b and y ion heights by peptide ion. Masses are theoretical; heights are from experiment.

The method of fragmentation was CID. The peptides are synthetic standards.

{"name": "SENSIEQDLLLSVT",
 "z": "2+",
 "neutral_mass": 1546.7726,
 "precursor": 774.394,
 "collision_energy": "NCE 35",
 "mz": [219.134,306.166,331.125,418.157,419.250,531.241,532.334,645.418,660.284,760.445,788.342,888.504,903.369,1016.453,1017.546,1129.537,1130.630,1217.662,1242.621,1329.653,1331.705,1428.722],
 "int": [2,16,2,3,16,28,23,15,22,23,6,20,8,30,72,43,17,2,100,33,2,1],
 "assignment": ["y2","y3","b3","b4","y4","b5","y5","y6","b6","y7","b7","y8","b8","b9","y9","b10","y10","y11","b11","b12","y12","b13"]}

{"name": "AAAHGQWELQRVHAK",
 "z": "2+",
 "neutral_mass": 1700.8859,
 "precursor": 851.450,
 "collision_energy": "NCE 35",
 "mz": [351.178,355.209,408.199,426.193,426.264,454.277,536.258,610.378,624.815,674.349,676.365,722.337,738.437,742.879,744.895,778.397,780.413,964.464,980.564,1092.522,1166.643,1248.623,1294.702,1347.692,1351.723,1484.751,1555.788],
 "int": [5,12,4,3,3,7,15,26,15,33,22,28,16,68,59,100,16,22,14,22,20,18,5,43,28,3,3],
 "assignment": ["b4","y3","b5","b8 2+","y7 2+","y4","b6","y5","b11 2+","b12 2+","y11 2+","b7","y6","b13 2+","y12 2+","b14 2+","y13 2+","b9","y8","b10","y9","b11","y10","b12","y11","b13","b14"]}

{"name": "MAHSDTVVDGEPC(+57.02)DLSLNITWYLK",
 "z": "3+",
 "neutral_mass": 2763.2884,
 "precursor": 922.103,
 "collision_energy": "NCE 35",
 "mz": [260.197,322.129,340.144,412.239,423.260,427.176,469.261,478.711,507.221,525.803,542.203,571.743,609.340,620.269,625.861,643.250,683.374,700.284,710.387,742.319,757.798,763.390,811.916,814.340,823.471,841.387,857.856,876.437,914.398,937.514,956.414,962.461,971.419,1011.996,1013.436,1050.598,1061.530,1078.485,1112.054,1137.630,1142.478,1169.567,1213.083,1250.714,1253.057,1281.613,1309.599,1317.131,1365.741,1399.562,1514.589,1525.772,1622.825,1627.673,1808.889],
 "int": [1,1,1,1,18,2,1,2,3,3,3,9,39,3,6,8,3,5,35,10,13,10,100,48,18,22,31,12,8,45,12,18,27,9,10,31,3,46,3,52,74,5,1,13,25,5,42,2,6,2,1,1,7,1,1],
 "assignment": ["y2","b6 2+","b3","y6 2+","y3","b4","y7 2+","b9 2+","b10 2+","y8 2+","b5","b11 2+","y4","b12 2+","y10 2+","b6","y11 2+","b13 2+","y5","b7","b14 2+","y12 2+","y13 2+","b15 2+","y6","b8","b16 2+","y14 2+","b17 2+","y7","b9","y16 2+","b18 2+","y17 2+","b10","y8","y18 2+","b20 2+","y19 2+","y9","b11","y20 2+","y21 2+","y10","b22 2+","y22 2+","b23 2+","y23 2+","y11","b13","b14","y12","y13","b15","y15"]}

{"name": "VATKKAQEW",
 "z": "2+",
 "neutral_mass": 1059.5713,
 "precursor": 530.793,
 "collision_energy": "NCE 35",
 "mz": [171.113,205.097,272.160,300.197,334.140,364.227,395.216,400.255,428.748,445.740,462.198,481.259,533.235,599.388,661.330,727.446,789.425,856.489,890.473,961.510],
 "int": [11,12,5,1,3,2,3,3,22,100,2,61,1,9,25,22,15,16,33,3],
 "assignment": ["b2","y1","b3","b6 2+","y2","b7 2+","y6 2+","b4","b8 2+","y7 2+","y3","y8 2+","y4","b6","y5","b7","y6","b8","y7","y8"]}

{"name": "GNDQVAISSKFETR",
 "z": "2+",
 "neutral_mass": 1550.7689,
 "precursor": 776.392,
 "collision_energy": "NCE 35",
 "mz": [276.167,287.099,405.209,415.157,484.264,514.226,519.783,552.278,569.317,574.291,585.263,633.346,680.373,689.336,690.859,698.347,767.405,785.379,854.437,872.411,967.521,1000.506,1038.558,1137.626,1147.574,1265.685,1276.617,1377.664,1380.712],
 "int": [19,2,7,4,3,10,4,20,6,1,7,27,17,8,13,11,83,2,99,1,47,2,100,20,5,2,28,5,1],
 "assignment": ["y2","b3","y3","b4","y8 2+","b5","y9 2+","y4","y10 2+","b11 2+","b6","y11 2+","y5","b13 2+","y12 2+","b7","y6","b8","y7","b9","y8","b10","y9","y10","b11","y11","b12","b13","y12"]}

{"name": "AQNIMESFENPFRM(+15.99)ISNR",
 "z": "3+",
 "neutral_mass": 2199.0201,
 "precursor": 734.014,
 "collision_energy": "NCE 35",
 "mz": [245.143,289.162,314.146,376.194,427.230,470.245,489.278,518.771,558.270,575.793,636.313,640.314,687.313,713.848,757.364,774.345,792.414,821.886,856.382,887.406,912.924,921.413,939.483,943.948,956.440,1000.969,1013.461,1036.536,1050.456,1064.999,1150.579,1164.499,1261.552,1279.621,1408.620],
 "int": [1,1,5,1,7,1,1,4,2,6,1,5,5,7,16,1,1,26,1,92,1,3,1,23,1,100,1,1,1,1,1,1,1,1,1],
 "assignment": ["y4 2+","y2","b3","y3","b4","y7 2+","y4","y8 2+","b5","y9 2+","y5","y10 2+","b6","y11 2+","y12 2+","b7","y6","y13 2+","b14 2+","y14 2+","b15 2+","b8","y7","y15 2+","b16 2+","y16 2+","b17 2+","y8","b9","y17 2+","y9","b10","b11","y10","b12"]}

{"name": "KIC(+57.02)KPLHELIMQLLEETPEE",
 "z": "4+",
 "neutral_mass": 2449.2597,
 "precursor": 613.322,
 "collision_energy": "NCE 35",
 "mz": [242.186,277.103,293.174,314.186,336.188,370.728,373.883,374.156,402.217,411.578,439.257,455.258,475.203,497.944,530.312,535.639,560.321,573.333,604.246,616.863,627.365,682.383,683.691,693.044,725.395,733.289,740.449,746.412,774.729,802.954,846.373,855.916,859.496,877.508,912.458,924.018,959.457,988.539,1006.550,1025.032,1039.063,1087.515,1087.589,1119.634,1152.110,1232.718,1331.640,1363.759,1491.817],
 "int": [1,1,1,1,1,1,30,30,1,1,2,2,7,40,3,59,1,87,12,2,1,11,5,26,7,40,1,59,3,100,21,1,19,1,1,3,4,9,1,1,25,1,1,1,1,1,1,1,1],
 "assignment": ["b2","y2","b7 3+","b5 2+","b8 3+","b6 2+","b9 3+","y3","b3","b10 3+","b7 2+","b11 3+","y4","b12 3+","b4","b13 3+","b9 2+","b14 3+","y5","b10 2+","b5","b11 2+","y17 3+","b17 3+","b18 3+","y6","b6","b12 2+","y19 3+","b13 2+","y7","y14 2+","b14 2+","b7","y15 2+","b15 2+","y8","b16 2+","b8","y17 2+","b17 2+","y9","b18 2+","b9","b19 2+","b10","y11","b11","b12"]}

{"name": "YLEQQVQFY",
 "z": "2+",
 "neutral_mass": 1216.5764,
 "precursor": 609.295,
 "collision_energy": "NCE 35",
 "mz": [182.081,277.155,329.150,406.197,457.208,534.256,556.277,662.314,684.335,761.383,812.394,889.441,941.436,1036.510,1054.520],
 "int": [19,6,77,9,78,12,40,41,13,96,16,100,1,63,1],
 "assignment": ["y1","b2","y2","b3","y3","b4","y4","b5","y5","b6","y6","b7","y7","b8","y8"]}